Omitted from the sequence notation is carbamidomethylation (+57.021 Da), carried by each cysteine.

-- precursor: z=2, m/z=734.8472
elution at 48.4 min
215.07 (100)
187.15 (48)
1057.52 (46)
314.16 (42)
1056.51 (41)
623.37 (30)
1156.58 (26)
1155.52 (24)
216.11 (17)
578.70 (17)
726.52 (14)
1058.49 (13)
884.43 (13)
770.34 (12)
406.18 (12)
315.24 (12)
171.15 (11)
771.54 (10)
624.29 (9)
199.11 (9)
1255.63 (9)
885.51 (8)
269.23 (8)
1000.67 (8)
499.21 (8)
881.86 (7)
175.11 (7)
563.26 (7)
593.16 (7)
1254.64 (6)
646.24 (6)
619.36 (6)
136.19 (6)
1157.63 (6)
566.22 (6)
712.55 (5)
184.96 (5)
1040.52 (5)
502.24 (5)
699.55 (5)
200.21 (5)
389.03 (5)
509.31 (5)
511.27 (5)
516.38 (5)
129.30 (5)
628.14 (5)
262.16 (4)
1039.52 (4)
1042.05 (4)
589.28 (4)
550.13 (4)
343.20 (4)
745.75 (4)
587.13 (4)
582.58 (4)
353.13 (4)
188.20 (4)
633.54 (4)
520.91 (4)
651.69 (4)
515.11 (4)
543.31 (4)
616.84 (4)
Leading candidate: TLVVGDNFGCGSSR
ID confidence: confident
Mods: only the fixed ones
Precursor mass error: +1.5 ppm
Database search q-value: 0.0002
Species: Methylorubrum extorquens
Order not fixed by the main ion series: T1-L2, G5-D6, G11-S12
Interpreted peaks: 175.11: y1; 187.15: a2; 215.07: b2; 262.16: y2; 314.16: b3; 406.18: y4; 566.22: y5; 578.70: y11++; 623.37: y6; 624.29: y6 isotope; 699.55: b7; 770.34: y7; 884.43: y8; 1039.52: y10-NH3; 1056.51: y10; 1155.52: y11; 1254.64: y12

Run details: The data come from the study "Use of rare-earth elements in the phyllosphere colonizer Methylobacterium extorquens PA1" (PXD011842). The sample was taken from Methylorubrum extorquens PA1. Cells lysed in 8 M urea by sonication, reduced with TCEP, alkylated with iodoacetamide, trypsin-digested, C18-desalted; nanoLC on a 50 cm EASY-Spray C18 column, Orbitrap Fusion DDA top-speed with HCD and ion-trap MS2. Recorded for this sample: strain: PA1; material: bacterial cells. Protein cleavage by trypsin. Mass spectrometer: Orbitrap Fusion. Fragmentation method: HCD. Fragment masses are of low resolution, good to about 0.5 m/z.